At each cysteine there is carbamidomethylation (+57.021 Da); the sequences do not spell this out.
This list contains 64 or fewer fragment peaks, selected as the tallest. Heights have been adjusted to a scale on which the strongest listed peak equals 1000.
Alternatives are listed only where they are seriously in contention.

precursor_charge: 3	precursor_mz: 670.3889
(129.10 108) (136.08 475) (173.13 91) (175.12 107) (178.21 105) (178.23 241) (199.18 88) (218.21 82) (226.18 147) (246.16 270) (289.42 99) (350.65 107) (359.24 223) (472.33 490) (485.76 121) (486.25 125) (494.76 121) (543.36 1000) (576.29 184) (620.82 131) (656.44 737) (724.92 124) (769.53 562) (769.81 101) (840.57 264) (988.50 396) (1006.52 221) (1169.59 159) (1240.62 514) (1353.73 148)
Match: KLYNVEATSYALLALLAR
Conf.: confident
Matched intensity: 80%; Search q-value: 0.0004; Neutral mass: 2008.145 Da; Termini: one end was not made by the enzyme; Order taken from the database: K1-S9
Fragment matches:
m/z 175.12: y1
m/z 246.16: y2
m/z 359.24: y3
m/z 472.33: y4
m/z 543.36: y5
m/z 656.44: y6
m/z 769.53: y7
m/z 840.57: y8
m/z 1006.52: b9
m/z 1169.59: b10
m/z 1240.62: b11
m/z 620.82: b11^2
m/z 1353.73: b12
m/z 988.50: b9-18
m/z 494.76: b9-18^2
m/z 576.29: b10-18^2
m/z 136.08: Imm-Y

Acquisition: Biological source: Mus musculus. Enzyme used for proteolysis: trypsin. Acquisition: HCD on Orbitrap Fusion Lumos.